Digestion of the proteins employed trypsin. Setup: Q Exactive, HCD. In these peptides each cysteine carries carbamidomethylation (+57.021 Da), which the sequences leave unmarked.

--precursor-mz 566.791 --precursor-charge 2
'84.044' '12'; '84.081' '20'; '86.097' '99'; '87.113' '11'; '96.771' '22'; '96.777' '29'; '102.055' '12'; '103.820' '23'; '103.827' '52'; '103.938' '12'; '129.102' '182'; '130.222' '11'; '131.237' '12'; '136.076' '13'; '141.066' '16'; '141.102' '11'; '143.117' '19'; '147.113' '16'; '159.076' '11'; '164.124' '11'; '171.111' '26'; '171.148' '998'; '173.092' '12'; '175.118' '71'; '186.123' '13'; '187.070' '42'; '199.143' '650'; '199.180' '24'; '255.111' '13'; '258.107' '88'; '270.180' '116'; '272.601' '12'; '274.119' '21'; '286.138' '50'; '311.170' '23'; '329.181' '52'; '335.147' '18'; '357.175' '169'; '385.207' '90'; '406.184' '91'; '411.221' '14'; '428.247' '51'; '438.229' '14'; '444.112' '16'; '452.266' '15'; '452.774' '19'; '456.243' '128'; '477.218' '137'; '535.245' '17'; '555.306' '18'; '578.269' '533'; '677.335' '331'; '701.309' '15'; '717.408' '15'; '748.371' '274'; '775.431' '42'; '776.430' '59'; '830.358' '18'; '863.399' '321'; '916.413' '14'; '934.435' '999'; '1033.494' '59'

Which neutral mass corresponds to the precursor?
Neutral mass = 2 × (m/z − 1.00728) = 1131.567 Da.

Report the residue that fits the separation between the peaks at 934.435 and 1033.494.
Spacing 99.059 -> valine (V), residue mass 99.068.

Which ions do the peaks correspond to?
| m/z | ion |
|---|---|
| 175.118 | y1 +R |
| 335.147 | y2 +C |
| 406.184 | y3 +A |
| 477.218 | y4 +A |
| 578.269 | y5 +T |
| 677.335 | y6 +V |
| 748.371 | y7 +A |
| 863.399 | y8 +D |
| 934.435 | y9 +A |
| 1033.494 | y10 +V |
| 199.143 | b2 +VV |
| 270.180 | b3 +A |
| 385.207 | b4 +D |
| 456.243 | b5 +A |
| 555.306 | b6 +V |
| 916.413 | y9-H2O |
| 438.229 | b5-H2O |
| 171.148 | a2 |
| 428.247 | a5 |
| 143.117 | int. VA-CO |
| 159.076 | int. AD-CO |
| 171.111 | int. VA |
| 173.092 | int. TA |
| 187.070 | int. AD |
| 258.107 | int. ADA |
| 286.138 | int. VAD |
| 357.175 | int. VADA |

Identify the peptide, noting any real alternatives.
* VVADAVTAACR, secure

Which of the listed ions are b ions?
b2, b3, b4, b5 and b6.

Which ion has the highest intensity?
The ion at m/z 934.435 is y9, corresponding to the last 9 residues (ADAVTAACR), charge 1+.

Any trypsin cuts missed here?
Missed cleavages: none.